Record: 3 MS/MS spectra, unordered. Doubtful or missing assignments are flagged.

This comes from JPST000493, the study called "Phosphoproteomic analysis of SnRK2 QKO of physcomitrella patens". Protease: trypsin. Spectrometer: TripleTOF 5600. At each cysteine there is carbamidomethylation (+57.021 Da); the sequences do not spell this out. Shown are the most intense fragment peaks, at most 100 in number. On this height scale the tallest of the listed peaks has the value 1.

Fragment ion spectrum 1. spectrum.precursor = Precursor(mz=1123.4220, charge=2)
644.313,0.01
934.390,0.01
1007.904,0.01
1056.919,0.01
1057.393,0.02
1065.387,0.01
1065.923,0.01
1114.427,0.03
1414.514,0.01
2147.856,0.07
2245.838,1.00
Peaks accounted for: 644.31 = b(5), 1414.51 = b(11), 1056.92 = b(17)++, 934.39 = b(16)-H3PO4++, 1007.90 = b(17)-H3PO4++, 1114.43 = p-H2O++, 2245.84 = p
Likeliest peptide: KEEEKEES[+79.9663]DDDM[+15.9949]GFSLFD (0.35); else KEEEKEESDDDM[+15.9949]GFS[+79.9663]LFD (0.25)

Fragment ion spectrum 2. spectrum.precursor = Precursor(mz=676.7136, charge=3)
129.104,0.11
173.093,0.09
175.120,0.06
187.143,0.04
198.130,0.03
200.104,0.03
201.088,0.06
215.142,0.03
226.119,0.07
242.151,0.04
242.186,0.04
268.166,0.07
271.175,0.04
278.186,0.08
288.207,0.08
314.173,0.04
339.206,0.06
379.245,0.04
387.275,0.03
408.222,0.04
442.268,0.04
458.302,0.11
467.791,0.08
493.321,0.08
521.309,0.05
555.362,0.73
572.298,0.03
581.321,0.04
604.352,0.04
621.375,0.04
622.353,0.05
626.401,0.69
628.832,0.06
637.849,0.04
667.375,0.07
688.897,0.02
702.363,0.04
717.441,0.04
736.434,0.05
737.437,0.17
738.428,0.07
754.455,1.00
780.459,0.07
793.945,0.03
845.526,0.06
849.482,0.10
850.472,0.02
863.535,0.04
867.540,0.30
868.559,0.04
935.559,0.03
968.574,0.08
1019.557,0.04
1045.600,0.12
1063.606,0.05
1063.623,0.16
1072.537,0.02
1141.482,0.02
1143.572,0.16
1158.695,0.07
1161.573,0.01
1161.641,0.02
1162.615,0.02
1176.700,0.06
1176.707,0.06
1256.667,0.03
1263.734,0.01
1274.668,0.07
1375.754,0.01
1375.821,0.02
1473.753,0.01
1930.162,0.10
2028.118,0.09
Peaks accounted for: 175.12 = y(1) +R, 288.21 = y(2) +I, 387.28 = y(3) +V, 458.30 = y(4) +A, 555.36 = y(5) +P, 278.19 = y(5)++, 626.40 = y(6) +A, 754.46 = y(7) +Q, 867.54 = y(8) +I, 968.57 = y(9) +T, 793.95 = y(14)++, 201.09 = b(2) +AE, 314.17 = b(3) +L, 442.27 = b(4) +K, 667.38 = b(6) +PQ, 780.46 = b(7) +L, 1161.57 = b(10) +S[+79.9663]LT, 1274.67 = b(11) +I, 637.85 = b(11)++, 1473.75 = b(13) +QA, 271.18 = y(2)-NH3, 737.44 = y(7)-NH3, 521.31 = b(5)-H2O, 849.48 = b(8)-H3PO4, 1063.61 = b(10)-H3PO4, 1143.57 = b(10)-H2O, 572.30 = b(10)-H2O++, 1176.70 = b(11)-H3PO4, 1256.67 = b(11)-H2O, 628.83 = b(11)-H2O++, 1375.82 = b(13)-H3PO4, 173.09 = a(2), 2028.12 = p, 187.14 = internal LT-CO, 200.10 = internal QA, 215.14 = internal LT, 226.12 = internal PQ, 242.15 = internal QL, 242.19 = internal LK, 268.17 = internal PAV, 339.21 = internal PQL
Likeliest peptide: AELKPQLS[+79.9663]LTIQAPAVIR (0.98)

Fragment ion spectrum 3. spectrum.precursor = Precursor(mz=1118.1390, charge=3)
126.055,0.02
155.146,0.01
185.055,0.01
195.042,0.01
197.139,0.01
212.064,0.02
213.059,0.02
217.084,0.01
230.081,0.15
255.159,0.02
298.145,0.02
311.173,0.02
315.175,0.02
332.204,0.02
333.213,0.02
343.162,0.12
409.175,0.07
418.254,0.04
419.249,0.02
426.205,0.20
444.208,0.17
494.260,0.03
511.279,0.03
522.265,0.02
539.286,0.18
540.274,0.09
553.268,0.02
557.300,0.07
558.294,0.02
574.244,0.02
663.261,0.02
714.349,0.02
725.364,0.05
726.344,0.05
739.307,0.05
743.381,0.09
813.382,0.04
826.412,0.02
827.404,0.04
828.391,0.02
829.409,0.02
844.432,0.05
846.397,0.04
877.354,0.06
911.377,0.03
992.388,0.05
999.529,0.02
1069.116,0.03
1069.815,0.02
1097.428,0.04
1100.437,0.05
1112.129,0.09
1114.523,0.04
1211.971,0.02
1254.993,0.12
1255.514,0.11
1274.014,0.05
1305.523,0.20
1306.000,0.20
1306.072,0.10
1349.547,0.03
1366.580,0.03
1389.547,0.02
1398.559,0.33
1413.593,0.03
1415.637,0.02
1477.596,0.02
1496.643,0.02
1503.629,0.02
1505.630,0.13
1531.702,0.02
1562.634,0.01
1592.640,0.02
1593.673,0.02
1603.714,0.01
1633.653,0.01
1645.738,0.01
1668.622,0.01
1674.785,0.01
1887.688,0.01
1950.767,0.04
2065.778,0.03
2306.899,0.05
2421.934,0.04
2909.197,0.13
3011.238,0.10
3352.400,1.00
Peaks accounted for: 574.24 = y(5), 992.39 = y(8) +DM[+15.9949]R, 1349.55 = y(12), 1477.60 = y(13) +Q, 739.31 = y(13)++, 1592.64 = y(14) +D, 911.38 = y(17)++ +GGD, 1950.77 = y(18) +E, 2065.78 = y(19) +D, 1097.43 = y(20)++ +Q, 2306.90 = y(21) +L, 2421.93 = y(22) +D, 1254.99 = y(23)++ +S, 1305.52 = y(24)++ +T, 1398.56 = y(25)++ +W, 2909.20 = y(26) +L, 1505.63 = y(27)++ +T, 230.08 = b(2) +DN, 343.16 = b(3) +L, 444.21 = b(4) +T, 557.30 = b(5) +L, 743.38 = b(6) +W, 844.43 = b(7) +T, 1531.70 = b(13), 1645.74 = b(15) +GG, 1389.55 = y(25)-H2O++, 1496.64 = y(27)-H2O++, 212.06 = b(2)-H2O, 426.21 = b(4)-H2O, 539.29 = b(5)-H2O, 540.27 = b(5)-NH3, 725.36 = b(6)-H2O, 726.34 = b(6)-NH3, 826.41 = b(7)-H2O, 827.40 = b(7)-NH3, 1112.13 = p-H2O+++, 3352.40 = p
Likeliest peptide: DNLTLWTSDLQDEGGDDQGKGDDM[+15.9949]RPEEAE (0.99)